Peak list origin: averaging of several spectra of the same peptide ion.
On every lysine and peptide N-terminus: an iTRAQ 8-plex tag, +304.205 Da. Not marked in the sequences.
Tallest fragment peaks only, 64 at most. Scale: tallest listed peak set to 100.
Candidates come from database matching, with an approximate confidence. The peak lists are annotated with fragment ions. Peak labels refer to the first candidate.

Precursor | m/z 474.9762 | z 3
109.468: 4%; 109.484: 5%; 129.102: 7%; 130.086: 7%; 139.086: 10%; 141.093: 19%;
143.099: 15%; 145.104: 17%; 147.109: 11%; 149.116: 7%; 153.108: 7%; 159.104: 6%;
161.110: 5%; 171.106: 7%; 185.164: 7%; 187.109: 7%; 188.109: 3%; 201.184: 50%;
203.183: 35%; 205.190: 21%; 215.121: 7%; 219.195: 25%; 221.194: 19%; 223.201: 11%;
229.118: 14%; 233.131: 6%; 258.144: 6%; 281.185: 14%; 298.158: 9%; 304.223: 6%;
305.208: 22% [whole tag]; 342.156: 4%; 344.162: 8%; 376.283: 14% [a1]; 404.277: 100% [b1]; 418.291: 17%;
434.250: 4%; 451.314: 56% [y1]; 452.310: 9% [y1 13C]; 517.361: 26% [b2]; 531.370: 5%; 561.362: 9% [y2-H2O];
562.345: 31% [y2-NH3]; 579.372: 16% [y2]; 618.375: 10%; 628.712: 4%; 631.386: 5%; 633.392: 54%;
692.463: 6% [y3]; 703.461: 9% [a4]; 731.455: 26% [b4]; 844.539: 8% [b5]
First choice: VLDVLQK
Estimated confidence: 0.99
Modified residues: only the fixed ones; Theoretical neutral mass: 1421.9067 Da; Residues whose order the peaks leave open: D3-V4

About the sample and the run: Sample source (organism): Arabidopsis thaliana. Fragmentation was carried out by HCD.